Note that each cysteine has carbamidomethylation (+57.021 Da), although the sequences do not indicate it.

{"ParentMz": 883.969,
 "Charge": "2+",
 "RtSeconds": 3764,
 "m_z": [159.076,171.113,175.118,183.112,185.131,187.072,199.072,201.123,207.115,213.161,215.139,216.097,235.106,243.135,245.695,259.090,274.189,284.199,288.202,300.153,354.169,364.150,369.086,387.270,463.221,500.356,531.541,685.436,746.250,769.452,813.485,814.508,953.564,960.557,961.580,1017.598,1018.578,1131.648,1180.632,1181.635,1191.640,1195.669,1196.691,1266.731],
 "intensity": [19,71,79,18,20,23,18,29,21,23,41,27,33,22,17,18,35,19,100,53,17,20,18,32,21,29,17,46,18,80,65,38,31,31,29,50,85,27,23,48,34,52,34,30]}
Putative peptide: ELEEAGGQALPIVGDIR
Certainty: high, 90%
Other possibilities: n/a
Formula: C76H127N21O27; Share of listed intensity explained: 29%; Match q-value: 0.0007; Observed mass: 1765.923 Da; Stretches of unproven order: E1-L2, G6-Q8, A9-L10, P11-D15
Peak annotations:
- y(2), 288.20
- y(7), 769.45
- y(1), 175.12
- y(12), 1195.67
- a(2), 215.14
- y(9), 953.56
- y(13), 1266.73
- b(2), 243.14
- b(3)-H2O, 354.17

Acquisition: In terms of species, the sample is from Mycobacterium tuberculosis. Sample details: material: cells; medium: Middlebrook 7H9 with OADC; extract: whole-cell lysate, in-gel trypsin digest. The enzyme used for digestion was trypsin. Recorded on Q Exactive.